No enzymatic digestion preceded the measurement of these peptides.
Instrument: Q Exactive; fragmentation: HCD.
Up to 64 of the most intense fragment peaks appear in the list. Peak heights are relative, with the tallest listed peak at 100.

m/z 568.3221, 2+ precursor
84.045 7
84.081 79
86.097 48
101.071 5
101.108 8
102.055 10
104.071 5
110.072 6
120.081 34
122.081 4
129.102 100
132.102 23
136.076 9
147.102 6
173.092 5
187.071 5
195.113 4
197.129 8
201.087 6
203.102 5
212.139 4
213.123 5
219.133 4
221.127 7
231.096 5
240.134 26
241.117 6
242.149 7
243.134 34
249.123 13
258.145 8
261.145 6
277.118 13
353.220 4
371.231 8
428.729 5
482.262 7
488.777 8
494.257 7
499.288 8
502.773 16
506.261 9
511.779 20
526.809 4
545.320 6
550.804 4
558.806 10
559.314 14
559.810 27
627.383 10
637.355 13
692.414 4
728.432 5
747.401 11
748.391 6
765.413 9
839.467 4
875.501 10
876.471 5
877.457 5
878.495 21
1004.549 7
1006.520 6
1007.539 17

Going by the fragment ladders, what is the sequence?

Precursor m/z = 568.3221, charge = 2+, neutral mass = 1134.630 Da.

y series read C-terminus first; origin at water plus a proton (19.018):
y1 132.102: +113.084 = L/I
y2 261.145: +129.043 = E
y? 637.355: +376.210 = a gap, left open
y? 765.413: +128.058 = Q
y? 878.495: +113.082 = L/I
y? 1007.539: +129.044 = E
MH+ minus the last y ion: 128.10 = K

For the b series, read from the N-terminus and start from a proton (1.007):
b2 258.145: +257.138 = possibly E + K, or R + T
b3 371.231: +113.086 = L/I
b4 499.288: +128.057 = Q
b5 627.383: +128.095 = K
b6 728.432: +101.049 = T
b7 875.501: +147.069 = F
b8 1004.549: +129.048 = E
Step from the last b ion to MH+ less water: 113.08 = L/I

The peptide KELQKTFEI is the match, with a theoretical mass of 1134.628 Da. These steps cannot tell L from I.

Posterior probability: 99%
Matched peaks: [(84.081, "immonium K-NH3"), (86.097, "immonium L/I"), (243.134, "y_2-H2O"), (120.081, "immonium F"), (559.810, "precursor-NH3++"), (240.134, "b_2-H2O"), (132.102, "y_1"), (878.495, "y_7"), (1007.539, "y_8"), (502.773, "b_8++"), (559.314, "precursor-H2O++"), (249.123, "int. TF"), (277.118, "int. FE"), (637.355, "y_5"), (747.401, "y_6-H2O"), (627.383, "b_5"), (102.055, "immonium E"), (875.501, "b_7"), (765.413, "y_6"), (506.261, "int. KTFE"), (258.145, "b_2"), (499.288, "b_4"), (101.108, "a_1"), (371.231, "b_3"), (1004.549, "b_8"), (494.257, "b_8-NH3++"), (84.045, "immonium E-H2O"), (482.262, "b_4-NH3"), (221.127, "int. TF-CO"), (242.149, "int. LQ"), (261.145, "y_2"), (241.117, "b_2-NH3"), (748.391, "y_6-NH3"), (101.071, "immonium Q"), (728.432, "b_6"), (353.220, "b_3-H2O")]